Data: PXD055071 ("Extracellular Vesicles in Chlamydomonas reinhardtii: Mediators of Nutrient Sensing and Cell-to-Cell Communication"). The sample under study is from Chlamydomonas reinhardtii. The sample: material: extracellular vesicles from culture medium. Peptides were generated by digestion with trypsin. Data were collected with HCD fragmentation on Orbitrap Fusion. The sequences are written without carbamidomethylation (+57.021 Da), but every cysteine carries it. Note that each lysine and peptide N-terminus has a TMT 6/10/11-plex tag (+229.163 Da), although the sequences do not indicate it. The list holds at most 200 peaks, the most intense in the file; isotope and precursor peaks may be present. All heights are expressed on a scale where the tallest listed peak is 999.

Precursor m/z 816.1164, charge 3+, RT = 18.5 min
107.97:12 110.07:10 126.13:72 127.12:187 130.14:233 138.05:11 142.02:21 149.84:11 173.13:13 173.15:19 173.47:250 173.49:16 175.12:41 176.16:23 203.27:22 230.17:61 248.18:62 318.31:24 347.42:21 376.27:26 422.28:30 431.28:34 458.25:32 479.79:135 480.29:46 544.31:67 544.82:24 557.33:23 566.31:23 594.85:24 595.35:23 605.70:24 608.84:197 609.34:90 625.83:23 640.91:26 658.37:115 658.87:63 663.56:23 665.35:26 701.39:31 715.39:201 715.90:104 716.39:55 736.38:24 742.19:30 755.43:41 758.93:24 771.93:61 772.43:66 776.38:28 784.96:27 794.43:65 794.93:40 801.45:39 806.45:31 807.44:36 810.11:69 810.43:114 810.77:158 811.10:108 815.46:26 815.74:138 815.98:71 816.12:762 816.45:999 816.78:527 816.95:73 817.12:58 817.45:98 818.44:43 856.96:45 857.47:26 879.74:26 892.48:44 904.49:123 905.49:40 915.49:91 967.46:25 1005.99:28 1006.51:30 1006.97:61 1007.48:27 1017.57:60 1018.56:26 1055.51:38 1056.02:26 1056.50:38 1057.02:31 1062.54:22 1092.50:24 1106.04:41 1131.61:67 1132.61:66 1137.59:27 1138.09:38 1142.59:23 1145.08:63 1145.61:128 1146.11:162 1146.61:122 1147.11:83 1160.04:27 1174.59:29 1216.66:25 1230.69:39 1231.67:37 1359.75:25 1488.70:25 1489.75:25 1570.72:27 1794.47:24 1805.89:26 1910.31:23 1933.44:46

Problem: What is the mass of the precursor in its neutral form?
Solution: Using (m/z − 1.00728) × 3, the mass is 2445.327 Da.

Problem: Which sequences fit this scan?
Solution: KQQDEEVNLSTAIQTQR
Estimated confidence: 0.99

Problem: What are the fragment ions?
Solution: 175.12 (y1), 904.49 (y8), 1017.57 (y9), 1131.61 (y10), 566.31 (y10²⁺), 1230.69 (y11), 422.28 (b3²⁺), 479.79 (b4²⁺), 544.31 (b5²⁺), 1216.66 (b6), 608.84 (b6²⁺), 658.37 (b7²⁺), 715.39 (b8²⁺), 771.93 (b9²⁺), 806.45 (b10-H2O²⁺), 856.96 (b11-H2O²⁺), 892.48 (b12-H2O²⁺), 810.11 (p-H2O³⁺), 810.43 (p-NH3³⁺), 816.12 (p³⁺), 230.17 (whole tag), 126.13 (tag reporter), 127.12 (tag reporter), 130.14 (tag reporter), 480.29 (b4²⁺ 13C), 544.82 (b5²⁺ 13C), 609.34 (b6²⁺ 13C), 658.87 (b7²⁺ 13C), 772.43 (b9²⁺ 13C), 810.77 (p-NH3³⁺ 13C), 811.10 (p-NH3³⁺ 13C2), 816.45 (p³⁺ 13C), 816.78 (p³⁺ 13C2), 817.12 (p³⁺ 13C3), 905.49 (y8 13C), 1132.61 (y10 13C)

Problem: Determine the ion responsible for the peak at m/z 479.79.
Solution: m/z 479.79 is labelled b4²⁺, which refers to the first 4 residues (KQQD), charge 2+.

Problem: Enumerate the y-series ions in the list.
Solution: y1, y8, y9, y10 and y11.

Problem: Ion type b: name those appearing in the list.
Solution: b3, b4, b5, b6, b7, b8 and b9.